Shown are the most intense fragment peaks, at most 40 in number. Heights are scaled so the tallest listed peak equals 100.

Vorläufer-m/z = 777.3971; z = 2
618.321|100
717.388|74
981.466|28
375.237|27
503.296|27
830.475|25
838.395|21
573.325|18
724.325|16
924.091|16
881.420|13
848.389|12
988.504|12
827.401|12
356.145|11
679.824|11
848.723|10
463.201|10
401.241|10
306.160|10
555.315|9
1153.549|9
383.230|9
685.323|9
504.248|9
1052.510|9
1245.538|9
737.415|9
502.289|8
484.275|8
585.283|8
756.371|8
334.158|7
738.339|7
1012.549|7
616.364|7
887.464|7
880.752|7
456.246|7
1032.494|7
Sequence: VTSLTAC[Trioxidation]LVDQSLR
Est. probability: 90%
Precursor error: +1.9 ppm
Matched intensity: 62%
Cleavages seen: 8 of 13
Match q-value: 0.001
Protein: Thy-1 membrane glycoprotein (THY1, P04216)
Protein positions: 22-35
Taxon: Homo sapiens
Observed mass: 1552.780 Da
Interpreted peaks:
375.237: y3
503.296: y4
618.321: y5
717.388: y6
830.475: y7
981.466: y8
1052.510: y9
1153.549: y10
401.241: b4
502.289: b5
573.325: b6
724.325: b7
383.230: b4-18
484.275: b5-18
555.315: b6-18
456.246: internal LVDQ

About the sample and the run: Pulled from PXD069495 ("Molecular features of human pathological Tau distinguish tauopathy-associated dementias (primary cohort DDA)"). The origin of the sample is Homo sapiens. The sample: material: cerebral cortex; clinical group: chronic traumatic encephalopathy; extract: sarkosyl-insoluble fraction. Proteins were subjected to digestion with trypsin. Data acquired on timsTOF Pro.